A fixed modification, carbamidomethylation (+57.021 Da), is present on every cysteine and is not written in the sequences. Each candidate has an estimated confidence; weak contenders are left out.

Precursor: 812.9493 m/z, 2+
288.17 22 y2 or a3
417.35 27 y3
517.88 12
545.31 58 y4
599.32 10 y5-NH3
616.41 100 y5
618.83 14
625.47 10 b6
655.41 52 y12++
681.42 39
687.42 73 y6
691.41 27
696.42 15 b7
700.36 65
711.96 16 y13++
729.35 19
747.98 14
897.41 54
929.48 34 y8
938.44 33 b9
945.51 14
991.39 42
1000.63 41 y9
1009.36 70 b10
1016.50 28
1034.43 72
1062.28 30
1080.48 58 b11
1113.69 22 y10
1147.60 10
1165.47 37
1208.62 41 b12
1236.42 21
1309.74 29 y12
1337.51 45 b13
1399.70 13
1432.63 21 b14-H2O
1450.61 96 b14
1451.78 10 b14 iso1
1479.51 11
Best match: DSLPVLAELAAQEIR, 99%
Chemical formula: C71H121N19O24; Theoretical neutral mass: 1623.8832 Da; Precursor error: +0.5 ppm; Share of listed intensity explained: 63%; Cleavages seen: 11 of 14; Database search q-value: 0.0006; Protein: Repressor Rok (rok, O34857); Residues: 60-74; Peptide ends: one end was not made by the enzyme; Residues the ladder does not order: D1-S2, P4-V5, E8-L9

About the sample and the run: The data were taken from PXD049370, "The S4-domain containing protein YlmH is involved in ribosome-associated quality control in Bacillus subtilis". organism=Bacillus subtilis subsp. subtilis str. 168. Conditions of this sample: strain: 168; material: cells; medium: LB; extract: anti-FLAG affinity pull-down, in-gel tryptic digest. The proteins underwent trypsin digestion. Measured on Q Exactive Plus. The fragment scans are low resolution (about ±0.5 m/z).